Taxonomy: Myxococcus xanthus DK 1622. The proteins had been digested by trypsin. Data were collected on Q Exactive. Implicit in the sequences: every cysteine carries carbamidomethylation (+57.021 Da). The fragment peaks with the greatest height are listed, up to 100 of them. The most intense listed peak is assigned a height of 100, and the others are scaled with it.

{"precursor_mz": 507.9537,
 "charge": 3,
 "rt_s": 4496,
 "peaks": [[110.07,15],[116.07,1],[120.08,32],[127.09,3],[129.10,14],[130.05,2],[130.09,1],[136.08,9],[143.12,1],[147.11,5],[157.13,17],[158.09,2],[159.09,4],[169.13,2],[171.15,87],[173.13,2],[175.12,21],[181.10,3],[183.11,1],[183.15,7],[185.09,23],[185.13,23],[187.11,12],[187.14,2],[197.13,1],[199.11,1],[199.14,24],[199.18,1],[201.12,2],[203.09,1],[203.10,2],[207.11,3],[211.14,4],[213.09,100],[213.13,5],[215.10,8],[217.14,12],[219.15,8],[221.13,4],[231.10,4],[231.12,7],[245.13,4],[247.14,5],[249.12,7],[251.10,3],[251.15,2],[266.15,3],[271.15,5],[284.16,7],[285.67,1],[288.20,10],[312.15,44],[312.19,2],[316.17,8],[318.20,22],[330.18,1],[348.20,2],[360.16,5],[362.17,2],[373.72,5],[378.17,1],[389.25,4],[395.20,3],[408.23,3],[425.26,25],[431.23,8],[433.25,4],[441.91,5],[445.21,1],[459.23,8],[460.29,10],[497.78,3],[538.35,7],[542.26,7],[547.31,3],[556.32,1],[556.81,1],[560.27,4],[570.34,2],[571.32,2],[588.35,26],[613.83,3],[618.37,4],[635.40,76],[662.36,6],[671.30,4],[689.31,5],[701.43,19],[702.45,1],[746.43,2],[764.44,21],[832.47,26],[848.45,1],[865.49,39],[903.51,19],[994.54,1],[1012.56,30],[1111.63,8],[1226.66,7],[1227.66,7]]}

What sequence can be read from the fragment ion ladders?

The precursor ion at m/z 507.9537 carries charge 3+, so its neutral mass is 1520.839 Da.

Beginning at water plus a proton (19.018), read the y ions from the C-terminus:
y1 175.12: +156.10 = R
y2 288.20: +113.08 = L/I
y3 425.26: +137.06 = H
y4 538.35: +113.09 = L/I
y5 635.40: +97.05 = P
y6 764.44: +129.04 = E
y7 865.49: +101.05 = T
y8 1012.56: +147.07 = F
y9 1111.63: +99.07 = V
y10 1226.66: +115.03 = D
Last y ion to whole peptide (MH+): 295.19 = an unassigned stretch

Partial sequence: [295.19]DVFTEPLHLR. Each L may be isoleucine.

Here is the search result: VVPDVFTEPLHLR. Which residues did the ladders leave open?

- VVP: calculated 295.190, observed 295.19
Total: 1520.835 Da calculated, 1520.839 Da from the precursor.

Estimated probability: 99%
Matched peaks:
175.12 → y(1)
288.20 → y(2)
425.26 → y(3)
213.13 → y(3)++
538.35 → y(4)
635.40 → y(5)
318.20 → y(5)++
764.44 → y(6)
865.49 → y(7)
433.25 → y(7)++
1012.56 → y(8)
1111.63 → y(9)
556.32 → y(9)++
1226.66 → y(10)
613.83 → y(10)++
662.36 → y(11)++
441.91 → y(11)+++
199.14 → b(2)
158.09 → y(1)-NH3
408.23 → y(3)-NH3
618.37 → y(5)-NH3
746.43 → y(6)-H2O
373.72 → y(6)-H2O++
994.54 → y(8)-H2O
497.78 → y(8)-H2O++
547.31 → y(9)-H2O++
171.15 → a(2)
169.13 → VP-CO internal
183.15 → PL-CO internal
185.09 → PD-CO internal
187.11 → DV-CO internal
197.13 → VP internal
203.10 → TE-CO internal
211.14 → PL internal
213.09 → PD internal
215.10 → DV internal
219.15 → VF-CO internal
221.13 → FT-CO internal
231.10 → TE internal
247.14 → VF internal
249.12 → FT internal
251.15 → LH internal
312.15 → VPD internal
360.16 → FTE-H2O internal
362.17 → DVF internal
378.17 → FTE internal
459.23 → PDVF internal
560.27 → PDVFT internal
689.31 → PDVFTE internal
110.07 → imm. H
120.08 → imm. F
1227.66 → y(10) 13C